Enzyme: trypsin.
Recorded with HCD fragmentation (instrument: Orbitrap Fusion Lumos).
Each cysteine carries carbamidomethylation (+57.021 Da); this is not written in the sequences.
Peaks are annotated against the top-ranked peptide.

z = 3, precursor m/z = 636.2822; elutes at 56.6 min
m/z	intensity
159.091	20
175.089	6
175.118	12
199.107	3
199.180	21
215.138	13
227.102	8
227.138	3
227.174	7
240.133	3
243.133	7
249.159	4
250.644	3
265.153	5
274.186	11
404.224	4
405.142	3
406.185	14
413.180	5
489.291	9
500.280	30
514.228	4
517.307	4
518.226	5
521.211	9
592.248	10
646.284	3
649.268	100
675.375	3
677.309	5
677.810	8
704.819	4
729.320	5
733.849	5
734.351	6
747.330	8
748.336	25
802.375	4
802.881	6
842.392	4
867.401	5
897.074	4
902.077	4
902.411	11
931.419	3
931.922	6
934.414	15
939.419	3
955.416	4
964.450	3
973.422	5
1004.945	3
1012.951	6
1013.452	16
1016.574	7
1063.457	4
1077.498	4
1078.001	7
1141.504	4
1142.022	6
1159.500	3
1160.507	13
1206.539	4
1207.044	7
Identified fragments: 175.118 y1 +R, 406.185 y3 +CA, 521.211 y4 +D, 592.248 y5 +A, 649.268 y6 +G, 748.336 y7 +V, 934.414 y8 +W, 1063.457 y9 +E, 1160.507 y10 +P, 405.142 b4, 518.226 b5 +L, 646.284 b6 +Q, 747.330 b7 +T, 973.422 b9 +PE, 1159.500 b10 +W, 729.320 b7-H2O, 955.416 b9-H2O, 175.089 a2, 199.107 TP internal, 227.102 PE internal, 413.180 PEW internal, 514.228 TPEW internal, 159.091 imm W
Sequence: AMSDLQTPEWVGADCAR
How sure: secure
Mods: only the fixed ones
Precursor mass error: -5.3 ppm
Explained intensity: 51%
Cleavages seen: 12 of 16
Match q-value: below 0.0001